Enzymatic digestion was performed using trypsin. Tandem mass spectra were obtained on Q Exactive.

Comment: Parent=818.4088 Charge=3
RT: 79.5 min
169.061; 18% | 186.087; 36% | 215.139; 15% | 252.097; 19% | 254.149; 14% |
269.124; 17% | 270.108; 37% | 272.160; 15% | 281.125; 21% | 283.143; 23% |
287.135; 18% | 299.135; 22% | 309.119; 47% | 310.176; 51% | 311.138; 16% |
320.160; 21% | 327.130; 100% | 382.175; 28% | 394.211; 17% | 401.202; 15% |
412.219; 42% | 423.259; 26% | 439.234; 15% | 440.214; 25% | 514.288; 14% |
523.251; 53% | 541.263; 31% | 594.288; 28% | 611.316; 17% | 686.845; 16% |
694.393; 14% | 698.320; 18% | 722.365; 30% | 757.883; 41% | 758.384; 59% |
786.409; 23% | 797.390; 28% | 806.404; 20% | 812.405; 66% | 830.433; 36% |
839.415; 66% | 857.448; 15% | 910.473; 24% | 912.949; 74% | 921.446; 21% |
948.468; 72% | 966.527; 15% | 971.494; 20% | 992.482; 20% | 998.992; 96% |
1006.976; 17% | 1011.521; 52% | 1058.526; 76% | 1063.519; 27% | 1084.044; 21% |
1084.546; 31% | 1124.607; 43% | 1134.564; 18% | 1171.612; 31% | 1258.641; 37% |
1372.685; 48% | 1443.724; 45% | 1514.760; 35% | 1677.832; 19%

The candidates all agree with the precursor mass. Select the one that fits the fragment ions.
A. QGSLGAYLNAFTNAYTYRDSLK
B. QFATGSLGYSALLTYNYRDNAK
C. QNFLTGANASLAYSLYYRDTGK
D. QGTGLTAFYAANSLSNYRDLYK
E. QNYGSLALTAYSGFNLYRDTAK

Pick D, QGTGLTAFYAANSLSNYRDLYK. b and y ions that find a matching peak: 2 for A, 0 for B, 0 for C, 23 for D and 1 for E.

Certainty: 99%
Matched peaks: 169.061 b2-NH3, 186.087 b2, 215.139 internal LT, 254.149 internal TGL-H2O, 269.124 b3-H2O, 270.108 b3-NH3, 272.160 internal TGL, 283.143 internal FY-CO, 287.135 b3, 310.176 y2, 311.138 internal FY, 320.160 internal TAF, 327.130 b4-NH3, 382.175 internal AFY, 423.259 y3, 439.234 b5-H2O, 440.214 b5-NH3, 541.263 b6-NH3, 611.316 b7-H2O, 686.845 y11^2, 694.393 y5, 722.365 y12^2, 757.883 y13^2, 758.384 b8-H2O, 812.405 precursor-H2O^3, 839.415 y14^2, 857.448 y6, 912.949 y15^2, 921.446 b9-H2O, 948.468 y16^2, 971.494 y7, 992.482 b10-H2O, 998.992 y17^2, 1006.976 b19-H2O^2, 1058.526 y8, 1063.519 b11-H2O, 1084.044 y19^2, 1084.546 y19^2 iso1, 1134.564 y20^2, 1171.612 y9, 1258.641 y10, 1372.685 y11, 1443.724 y12, 1514.760 y13, 1677.832 y14